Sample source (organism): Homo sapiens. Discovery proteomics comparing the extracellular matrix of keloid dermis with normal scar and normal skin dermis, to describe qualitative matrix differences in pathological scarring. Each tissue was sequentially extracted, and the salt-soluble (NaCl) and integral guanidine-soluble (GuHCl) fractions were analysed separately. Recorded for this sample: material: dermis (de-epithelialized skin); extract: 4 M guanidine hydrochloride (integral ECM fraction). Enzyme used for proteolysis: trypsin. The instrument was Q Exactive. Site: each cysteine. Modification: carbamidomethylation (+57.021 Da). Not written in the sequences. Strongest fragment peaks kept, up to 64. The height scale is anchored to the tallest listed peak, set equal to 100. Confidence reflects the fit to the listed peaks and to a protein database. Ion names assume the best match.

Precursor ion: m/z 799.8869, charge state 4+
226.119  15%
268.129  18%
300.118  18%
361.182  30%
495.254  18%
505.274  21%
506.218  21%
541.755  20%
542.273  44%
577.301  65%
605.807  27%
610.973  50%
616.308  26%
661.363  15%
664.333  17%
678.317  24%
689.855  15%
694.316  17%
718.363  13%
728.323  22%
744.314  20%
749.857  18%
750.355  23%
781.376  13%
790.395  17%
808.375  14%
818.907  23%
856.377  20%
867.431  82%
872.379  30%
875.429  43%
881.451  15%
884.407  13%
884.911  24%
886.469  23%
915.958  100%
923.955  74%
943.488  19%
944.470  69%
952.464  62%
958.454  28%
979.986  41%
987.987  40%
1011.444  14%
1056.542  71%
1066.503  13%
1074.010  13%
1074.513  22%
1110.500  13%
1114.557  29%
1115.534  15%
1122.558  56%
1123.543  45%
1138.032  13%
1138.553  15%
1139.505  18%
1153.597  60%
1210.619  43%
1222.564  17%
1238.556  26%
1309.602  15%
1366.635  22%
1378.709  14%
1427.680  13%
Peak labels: no ion series assigned
Top candidate: no confident match
Neutral mass: 3195.518 Da